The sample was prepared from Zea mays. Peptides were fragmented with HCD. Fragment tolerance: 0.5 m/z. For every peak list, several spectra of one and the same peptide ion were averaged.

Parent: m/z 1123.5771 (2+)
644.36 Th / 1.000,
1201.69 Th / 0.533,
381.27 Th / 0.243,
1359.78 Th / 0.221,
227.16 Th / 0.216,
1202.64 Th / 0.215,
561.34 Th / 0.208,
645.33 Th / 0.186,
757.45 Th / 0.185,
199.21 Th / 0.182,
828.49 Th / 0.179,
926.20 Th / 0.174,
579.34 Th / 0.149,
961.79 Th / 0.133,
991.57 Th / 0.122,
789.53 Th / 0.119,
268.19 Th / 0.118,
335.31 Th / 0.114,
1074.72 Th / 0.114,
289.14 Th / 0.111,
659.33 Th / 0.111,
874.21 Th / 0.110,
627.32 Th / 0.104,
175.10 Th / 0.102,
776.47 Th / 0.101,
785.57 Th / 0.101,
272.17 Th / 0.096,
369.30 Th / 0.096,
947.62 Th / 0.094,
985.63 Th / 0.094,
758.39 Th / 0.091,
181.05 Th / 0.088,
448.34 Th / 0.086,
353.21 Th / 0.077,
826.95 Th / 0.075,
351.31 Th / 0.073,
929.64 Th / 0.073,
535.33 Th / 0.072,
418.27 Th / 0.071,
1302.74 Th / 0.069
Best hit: LLATPT(ph)PLGTPLYAIPEENR [moderate] or LLAT(ph)PTPLGTPLYAIPEENR [very weak]
What each peak is (first sequence): 175.10 is y1; 199.21 is a2; 227.16 is b2; 272.17 is y2-NH3; 289.14 is y2; 381.27 is b4-H2O; 418.27 is y3; 579.34 is b6-H3PO4; 627.32 is y5-NH3; 644.36 is y5; 645.33 is y5 isotope; 659.33 is b6-H2O; 757.45 is y6; 758.39 is y6 isotope; 776.47 is y14-H2O++; 785.57 is y14++; 789.53 is b8-H3PO4; 826.95 is y15-H3PO4++; 828.49 is y7; 926.20 is y17-H3PO4++; 947.62 is b10-H3PO4; 961.79 is y18-H3PO4++; 991.57 is y8; 1074.72 is precursor-H3PO4++; 1201.69 is y10; 1202.64 is y10 isotope; 1302.74 is y11; 1359.78 is y12